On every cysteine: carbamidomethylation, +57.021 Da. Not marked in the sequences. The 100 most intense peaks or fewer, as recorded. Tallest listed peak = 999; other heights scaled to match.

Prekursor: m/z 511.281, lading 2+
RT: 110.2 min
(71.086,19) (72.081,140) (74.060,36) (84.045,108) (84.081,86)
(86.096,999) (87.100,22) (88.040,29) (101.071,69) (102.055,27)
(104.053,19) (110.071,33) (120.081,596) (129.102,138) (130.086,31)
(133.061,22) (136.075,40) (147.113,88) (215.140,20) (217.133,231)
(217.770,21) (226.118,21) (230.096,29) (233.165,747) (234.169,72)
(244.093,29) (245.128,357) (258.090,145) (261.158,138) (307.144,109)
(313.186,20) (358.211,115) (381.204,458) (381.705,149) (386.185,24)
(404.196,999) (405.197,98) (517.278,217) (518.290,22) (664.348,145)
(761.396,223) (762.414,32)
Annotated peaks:
86.096 → Imm-L/I
404.196 → y3
233.165 → a2
120.081 → Imm-F
381.204 → y6++
245.128 → internal PF
217.133 → internal PF-CO
761.396 → y6
517.278 → y4
381.705 → y6++ isotope
664.348 → y5
258.090 → internal PC
261.158 → b2
129.102 → y1-H2O
358.211 → b3
307.144 → y2
405.197 → y3 isotope
147.113 → y1
84.081 → Imm-K-NH3
234.169 → a2 isotope
130.086 → y1-NH3
230.096 → internal PC-CO
386.185 → y3-H2O
87.100 → Imm-L/I isotope
Top hit: FIPFIPCK
Probability correct: 0.99
Elemental formula: C51H76N10O10S | Matched intensity: 90% | Backbone bonds with an ion: 6 of 7 | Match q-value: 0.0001 | Protein match: Heat shock protein 110 (hsp-110, Q05036) | Observed mass: 1020.547 Da | Stretches of unproven order: F1-I2

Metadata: Sample from Caenorhabditis elegans. Digestion enzyme: trypsin. These are HCD spectra acquired on Q Exactive HF.